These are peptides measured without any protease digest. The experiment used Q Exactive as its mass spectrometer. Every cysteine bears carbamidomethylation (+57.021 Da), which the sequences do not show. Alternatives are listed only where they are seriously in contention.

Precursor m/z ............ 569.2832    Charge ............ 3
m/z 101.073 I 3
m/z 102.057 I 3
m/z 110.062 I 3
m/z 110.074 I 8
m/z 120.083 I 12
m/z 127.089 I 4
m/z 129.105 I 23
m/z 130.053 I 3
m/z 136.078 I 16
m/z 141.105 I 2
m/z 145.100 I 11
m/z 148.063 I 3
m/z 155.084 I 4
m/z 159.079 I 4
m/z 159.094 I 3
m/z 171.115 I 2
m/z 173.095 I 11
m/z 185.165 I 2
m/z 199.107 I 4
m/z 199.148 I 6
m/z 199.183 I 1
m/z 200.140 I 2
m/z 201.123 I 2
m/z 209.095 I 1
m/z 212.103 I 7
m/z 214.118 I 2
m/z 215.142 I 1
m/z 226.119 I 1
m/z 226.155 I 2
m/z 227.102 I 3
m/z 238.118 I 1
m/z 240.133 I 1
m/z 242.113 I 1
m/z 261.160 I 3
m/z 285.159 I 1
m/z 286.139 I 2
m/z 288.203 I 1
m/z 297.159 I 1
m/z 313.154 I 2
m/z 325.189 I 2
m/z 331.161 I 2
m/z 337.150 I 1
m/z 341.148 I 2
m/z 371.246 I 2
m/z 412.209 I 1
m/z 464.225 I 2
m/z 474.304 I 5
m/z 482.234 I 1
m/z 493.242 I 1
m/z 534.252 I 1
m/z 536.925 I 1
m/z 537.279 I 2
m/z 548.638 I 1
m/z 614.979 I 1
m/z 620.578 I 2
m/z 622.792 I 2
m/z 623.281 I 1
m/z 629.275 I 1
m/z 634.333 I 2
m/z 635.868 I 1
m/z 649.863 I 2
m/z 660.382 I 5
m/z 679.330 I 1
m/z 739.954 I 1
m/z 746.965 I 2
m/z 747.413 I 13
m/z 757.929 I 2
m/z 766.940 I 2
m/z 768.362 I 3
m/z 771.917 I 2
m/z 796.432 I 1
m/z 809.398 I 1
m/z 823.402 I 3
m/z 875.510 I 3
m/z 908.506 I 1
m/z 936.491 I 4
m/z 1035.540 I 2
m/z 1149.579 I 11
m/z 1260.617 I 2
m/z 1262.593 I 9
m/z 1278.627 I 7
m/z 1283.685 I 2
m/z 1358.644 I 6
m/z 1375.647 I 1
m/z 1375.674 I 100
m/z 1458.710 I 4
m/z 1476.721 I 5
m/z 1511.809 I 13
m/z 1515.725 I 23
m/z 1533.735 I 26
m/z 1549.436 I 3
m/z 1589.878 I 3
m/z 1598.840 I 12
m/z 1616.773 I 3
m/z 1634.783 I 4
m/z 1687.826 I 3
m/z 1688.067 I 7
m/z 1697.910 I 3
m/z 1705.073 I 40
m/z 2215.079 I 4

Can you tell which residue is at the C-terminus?
Residue: leucine or isoleucine (L/I).

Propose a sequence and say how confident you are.
ATGTPENCKSWSVRI (0.99)

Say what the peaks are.
145.100 = a2, 155.084 = b2-H2O, 159.094 = Imm-W, 173.095 = b2, 199.107 = int(TP), 212.103 = b3-H2O, 227.102 = int(PE), 288.203 = y2, 313.154 = b4-H2O, 331.161 = b4, 341.148 = int(PEN), 474.304 = y4, 629.275 = int(PENCK), 660.382 = y5, 679.330 = y11-H2O++, 747.413 = y6, 809.398 = y14-NH3++, 875.510 = y7, 1035.540 = y8, 1149.579 = y9, 1260.617 = y10-H2O, 1278.627 = y10, 1358.644 = y11-NH3, 1375.674 = y11, 1458.710 = y12-H2O, 1476.721 = y12, 1515.725 = y13-H2O, 1533.735 = y13, 1616.773 = y14-H2O, 1634.783 = y14

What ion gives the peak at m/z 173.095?
The identity of the m/z 173.095 peak is b2: the first 2 residues (AT), charge 1+.

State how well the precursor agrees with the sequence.
The m/z should be 569.2824 in theory, so the error is +1.4 ppm.

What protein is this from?
Xanthine dehydrogenase/oxidase (Xdh, Q00519), residues 1321 to 1335.

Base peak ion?
m/z 1375.674, ion y11, the last 11 residues (PENCKSWSVRI), charge 1+.